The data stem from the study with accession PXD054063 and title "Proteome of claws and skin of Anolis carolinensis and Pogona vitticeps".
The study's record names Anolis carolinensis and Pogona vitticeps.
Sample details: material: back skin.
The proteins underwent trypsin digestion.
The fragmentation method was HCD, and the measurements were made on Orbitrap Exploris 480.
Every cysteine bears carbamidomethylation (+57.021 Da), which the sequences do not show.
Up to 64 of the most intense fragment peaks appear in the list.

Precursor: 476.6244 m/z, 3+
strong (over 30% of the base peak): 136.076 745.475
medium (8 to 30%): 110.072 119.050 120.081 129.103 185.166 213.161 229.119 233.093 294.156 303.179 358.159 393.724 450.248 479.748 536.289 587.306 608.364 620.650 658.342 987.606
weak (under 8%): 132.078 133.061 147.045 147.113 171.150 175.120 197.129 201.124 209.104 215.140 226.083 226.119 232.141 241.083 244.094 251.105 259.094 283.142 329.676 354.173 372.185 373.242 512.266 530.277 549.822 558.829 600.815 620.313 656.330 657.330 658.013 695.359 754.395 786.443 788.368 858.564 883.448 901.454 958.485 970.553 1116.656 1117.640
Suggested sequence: LVVEELPVRFVK 90%
PTMs: none; Molecular formula: C68H114N16O17; Calculated monoisotopic mass: 1426.8548 Da; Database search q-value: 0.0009; Source protein: Titin (TTN, A0ABM5EUM0); Taxon: Pogona vitticeps; Stretches of unproven order: L1-V2, P7-R9, F10-V11
Ion assignments: y_6 = 745.475; a_2 = 185.166; y_1-H2O = 129.103; b_2 = 213.161; F immonium = 120.081; y_10(2+) = 608.364; y_8 = 987.606; y_7 = 858.564; y_9 = 1116.656; y_9(2+) = 558.829; y_6(2+) = 373.242; y_1 = 147.113; y_3(2+) = 197.129; y_9-H2O(2+) = 549.822